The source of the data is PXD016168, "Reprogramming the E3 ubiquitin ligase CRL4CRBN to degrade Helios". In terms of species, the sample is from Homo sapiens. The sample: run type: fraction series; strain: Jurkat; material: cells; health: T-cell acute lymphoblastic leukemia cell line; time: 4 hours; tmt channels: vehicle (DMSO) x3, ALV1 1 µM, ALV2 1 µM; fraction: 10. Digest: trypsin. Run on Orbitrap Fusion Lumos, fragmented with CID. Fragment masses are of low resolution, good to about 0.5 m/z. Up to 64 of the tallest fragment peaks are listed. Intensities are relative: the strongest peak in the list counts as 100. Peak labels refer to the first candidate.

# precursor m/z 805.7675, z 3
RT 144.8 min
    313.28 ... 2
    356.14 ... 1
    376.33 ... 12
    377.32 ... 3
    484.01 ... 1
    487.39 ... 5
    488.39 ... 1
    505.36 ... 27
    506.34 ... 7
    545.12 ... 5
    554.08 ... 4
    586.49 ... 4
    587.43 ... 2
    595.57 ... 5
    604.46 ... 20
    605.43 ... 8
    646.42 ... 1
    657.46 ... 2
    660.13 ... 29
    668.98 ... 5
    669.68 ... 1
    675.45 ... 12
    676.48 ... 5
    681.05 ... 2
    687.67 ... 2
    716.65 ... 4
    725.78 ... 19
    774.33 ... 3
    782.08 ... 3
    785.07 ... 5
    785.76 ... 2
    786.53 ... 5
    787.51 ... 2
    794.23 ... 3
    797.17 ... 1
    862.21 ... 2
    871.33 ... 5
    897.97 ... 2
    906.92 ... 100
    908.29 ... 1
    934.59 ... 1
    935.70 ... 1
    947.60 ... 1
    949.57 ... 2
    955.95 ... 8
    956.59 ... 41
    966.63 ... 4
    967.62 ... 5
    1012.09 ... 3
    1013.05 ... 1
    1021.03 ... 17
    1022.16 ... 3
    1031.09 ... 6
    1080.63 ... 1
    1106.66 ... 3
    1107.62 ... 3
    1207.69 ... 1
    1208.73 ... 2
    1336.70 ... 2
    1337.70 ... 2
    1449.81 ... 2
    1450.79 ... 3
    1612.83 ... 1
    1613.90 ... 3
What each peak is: y1 376.33, y1 13C 377.32, y2-H2O 487.39, y2-H2O 13C 488.39, y2 505.36, y2 13C 506.34, b8 2+ 554.08, y3-H2O 586.49, y3-H2O 13C 587.43, y3 604.46, y3 13C 605.43, b4 646.42, b10-H2O 2+ 660.13, b10 2+ 668.98, y4 675.45, y4 13C 676.48, b11-H2O 2+ 716.65, b11 2+ 725.78, y5-NH3 786.53, y5-NH3 13C 787.51, b14 2+ 906.92, b15 2+ 955.95, y6 966.63, b8 1106.66, b9 1207.69, y8 1208.73, b10 1336.70, b11 1449.81, b12 1612.83
Assignment: [+229.1629]-TLTTQC[+57.0215]TATELYQAVEK[+229.1629]
Match probability: 0.99
Calculated monoisotopic mass: 2414.2769 Da; Precursor error: +1.6 ppm; Matched intensity: 68%; Order taken from the database: T1-T4, Q5-A8